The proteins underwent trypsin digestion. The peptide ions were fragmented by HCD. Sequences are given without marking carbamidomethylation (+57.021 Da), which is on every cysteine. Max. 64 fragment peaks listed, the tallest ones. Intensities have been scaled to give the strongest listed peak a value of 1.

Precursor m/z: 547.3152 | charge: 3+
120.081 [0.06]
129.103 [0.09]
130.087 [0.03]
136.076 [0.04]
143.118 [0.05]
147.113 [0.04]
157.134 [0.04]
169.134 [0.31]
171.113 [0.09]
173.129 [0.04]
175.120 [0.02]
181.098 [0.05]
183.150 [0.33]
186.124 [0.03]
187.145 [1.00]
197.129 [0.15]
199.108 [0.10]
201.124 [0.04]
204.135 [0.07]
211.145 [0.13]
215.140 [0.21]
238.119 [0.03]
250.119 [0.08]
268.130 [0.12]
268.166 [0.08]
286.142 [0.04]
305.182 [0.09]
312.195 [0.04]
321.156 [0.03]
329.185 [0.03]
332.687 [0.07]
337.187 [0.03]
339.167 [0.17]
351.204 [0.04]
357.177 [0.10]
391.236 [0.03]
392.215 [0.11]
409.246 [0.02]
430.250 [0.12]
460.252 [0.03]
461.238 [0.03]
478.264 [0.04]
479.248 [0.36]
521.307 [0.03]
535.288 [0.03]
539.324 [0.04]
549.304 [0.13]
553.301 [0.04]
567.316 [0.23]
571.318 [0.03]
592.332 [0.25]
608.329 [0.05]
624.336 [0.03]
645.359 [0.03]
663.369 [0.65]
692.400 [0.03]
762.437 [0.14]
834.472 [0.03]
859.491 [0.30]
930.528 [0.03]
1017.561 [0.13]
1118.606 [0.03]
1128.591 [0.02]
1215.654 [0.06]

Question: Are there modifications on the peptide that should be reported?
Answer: No modifications to list.

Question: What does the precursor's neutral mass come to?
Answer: The expression (m/z − 1.00728) × 3 evaluates to 1638.924 Da.

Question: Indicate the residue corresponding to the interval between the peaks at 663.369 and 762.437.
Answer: The difference is 99.068, which corresponds to valine (V), residue mass 99.068.

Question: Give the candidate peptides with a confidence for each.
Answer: TLPIPTSAPVALSSTGK, firm, 99%

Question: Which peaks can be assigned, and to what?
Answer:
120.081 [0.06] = n/a
129.103 [0.09] = y1-H2O
130.087 [0.03] = y1-NH3
136.076 [0.04] = n/a
143.118 [0.05] = internal VA-CO
147.113 [0.04] = y1
157.134 [0.04] = n/a
169.134 [0.31] = n/a
171.113 [0.09] = internal VA
173.129 [0.04] = internal LS-CO
175.120 [0.02] = n/a
181.098 [0.05] = internal PT-H2O
183.150 [0.33] = internal LP-CO
186.124 [0.03] = y2-H2O
187.145 [1.00] = a2
197.129 [0.15] = b2-H2O
199.108 [0.10] = internal PT
201.124 [0.04] = internal LS
204.135 [0.07] = y2
211.145 [0.13] = internal LP
215.140 [0.21] = b2
238.119 [0.03] = n/a
250.119 [0.08] = n/a
268.130 [0.12] = internal PTS-H2O
268.166 [0.08] = internal APV
286.142 [0.04] = internal PTS
305.182 [0.09] = y3
312.195 [0.04] = b3
321.156 [0.03] = n/a
329.185 [0.03] = n/a
332.687 [0.07] = n/a
337.187 [0.03] = n/a
339.167 [0.17] = n/a
351.204 [0.04] = n/a
357.177 [0.10] = internal PTSA
391.236 [0.03] = n/a
392.215 [0.11] = y4
409.246 [0.02] = internal PIPT
430.250 [0.12] = y9^2+
460.252 [0.03] = n/a
461.238 [0.03] = y5-H2O
478.264 [0.04] = n/a
479.248 [0.36] = y5
521.307 [0.03] = n/a
535.288 [0.03] = n/a
539.324 [0.04] = n/a
549.304 [0.13] = n/a
553.301 [0.04] = internal PTSAPV
567.316 [0.23] = internal PIPTSA
571.318 [0.03] = n/a
592.332 [0.25] = y6
608.329 [0.05] = y13^2+
624.336 [0.03] = n/a
645.359 [0.03] = y7-H2O
663.369 [0.65] = y7
692.400 [0.03] = b7-H2O
762.437 [0.14] = y8
834.472 [0.03] = n/a
859.491 [0.30] = y9
930.528 [0.03] = y10
1017.561 [0.13] = y11
1118.606 [0.03] = y12
1128.591 [0.02] = n/a
1215.654 [0.06] = y13

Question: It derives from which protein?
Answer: Tumor necrosis factor receptor superfamily member 8 (TNFRSF8, P28908), residues 363 to 379.